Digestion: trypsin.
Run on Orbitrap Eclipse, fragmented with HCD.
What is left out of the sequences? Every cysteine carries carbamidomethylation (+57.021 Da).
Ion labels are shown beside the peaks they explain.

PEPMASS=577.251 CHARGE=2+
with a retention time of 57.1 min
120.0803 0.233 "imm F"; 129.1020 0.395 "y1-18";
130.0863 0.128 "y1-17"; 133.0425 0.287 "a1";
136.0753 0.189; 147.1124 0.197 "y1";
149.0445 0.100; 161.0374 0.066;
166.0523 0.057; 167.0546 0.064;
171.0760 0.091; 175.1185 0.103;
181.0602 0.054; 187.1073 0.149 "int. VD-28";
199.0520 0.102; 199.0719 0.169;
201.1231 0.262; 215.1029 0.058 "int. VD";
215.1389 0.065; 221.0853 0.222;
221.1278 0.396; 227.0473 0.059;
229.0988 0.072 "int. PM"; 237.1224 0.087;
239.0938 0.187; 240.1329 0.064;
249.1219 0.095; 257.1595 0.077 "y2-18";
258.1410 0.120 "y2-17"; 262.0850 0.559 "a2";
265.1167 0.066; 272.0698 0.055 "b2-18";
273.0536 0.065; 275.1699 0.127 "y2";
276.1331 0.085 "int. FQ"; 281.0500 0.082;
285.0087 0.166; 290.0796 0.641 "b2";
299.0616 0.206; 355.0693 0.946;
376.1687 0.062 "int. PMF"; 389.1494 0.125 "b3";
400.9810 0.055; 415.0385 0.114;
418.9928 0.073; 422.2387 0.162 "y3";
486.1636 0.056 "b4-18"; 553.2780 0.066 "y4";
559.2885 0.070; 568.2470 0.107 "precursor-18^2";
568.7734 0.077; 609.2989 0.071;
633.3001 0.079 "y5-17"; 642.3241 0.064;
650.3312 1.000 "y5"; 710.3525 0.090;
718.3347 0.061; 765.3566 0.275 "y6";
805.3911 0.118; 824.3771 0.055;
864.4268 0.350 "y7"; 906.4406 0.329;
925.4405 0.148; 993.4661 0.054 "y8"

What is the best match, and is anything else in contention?
1) CEVDPMFQK, probability 0.99

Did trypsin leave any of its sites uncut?
No missed cleavages.